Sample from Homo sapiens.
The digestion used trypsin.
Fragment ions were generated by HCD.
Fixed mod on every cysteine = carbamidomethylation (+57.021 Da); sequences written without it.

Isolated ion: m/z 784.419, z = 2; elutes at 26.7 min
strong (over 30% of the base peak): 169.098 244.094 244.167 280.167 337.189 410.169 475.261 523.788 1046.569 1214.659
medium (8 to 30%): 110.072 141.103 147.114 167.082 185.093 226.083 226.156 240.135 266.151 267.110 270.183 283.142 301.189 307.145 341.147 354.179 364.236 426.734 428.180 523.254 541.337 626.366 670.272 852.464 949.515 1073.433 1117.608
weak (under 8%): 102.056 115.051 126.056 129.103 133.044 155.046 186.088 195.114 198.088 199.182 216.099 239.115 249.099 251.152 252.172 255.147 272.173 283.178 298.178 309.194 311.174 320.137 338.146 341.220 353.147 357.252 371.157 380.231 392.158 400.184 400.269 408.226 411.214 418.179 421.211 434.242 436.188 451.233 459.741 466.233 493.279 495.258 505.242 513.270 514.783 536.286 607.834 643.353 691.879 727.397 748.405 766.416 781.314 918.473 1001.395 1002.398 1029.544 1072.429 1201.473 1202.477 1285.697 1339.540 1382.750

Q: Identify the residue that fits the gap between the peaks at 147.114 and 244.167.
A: The match is proline (P): gap 97.053, residue mass 97.053.

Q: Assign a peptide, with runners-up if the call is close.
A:
  (carb)-AAPAPAPPPEPERPK (near certain)

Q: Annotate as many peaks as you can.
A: 147.114 y1; 244.167 y2; 400.269 y3; 626.366 y5; 852.464 y7; 426.734 y7 2+; 949.515 y8; 475.261 y8 2+; 1046.569 y9; 523.788 y9 2+; 1117.608 y10; 1214.659 y11; 607.834 y11 2+; 1285.697 y12; 643.353 y12 2+; 1382.750 y13; 691.879 y13 2+; 727.397 y14 2+; 115.051 b1; 186.088 b2; 283.142 b3; 354.179 b4; 451.233 b5; 129.103 y1-H2O; 226.156 y2-H2O; 1029.544 y9-NH3; 514.783 y9-H2O 2+; 255.147 a3; 141.103 AP-CO internal; 169.098 AP internal; 195.114 PP internal; 240.135 APA internal; 266.151 PAP internal; 337.189 APAP internal; 421.211 PPPE internal; 434.242 PAPAP internal; 102.056 immonium E

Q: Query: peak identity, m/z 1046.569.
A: That's y9 at m/z 1046.569, in other words the last 9 residues (PPPEPERPK), charge 1+.

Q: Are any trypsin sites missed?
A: Zero missed sites.

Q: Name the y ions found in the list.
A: y1, y2, y3, y5, y7, y8, y9, y10, y11, y12, y13 and y14.

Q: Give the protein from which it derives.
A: Myosin light chain 3 (MYL3, P08590), residues 19 to 33.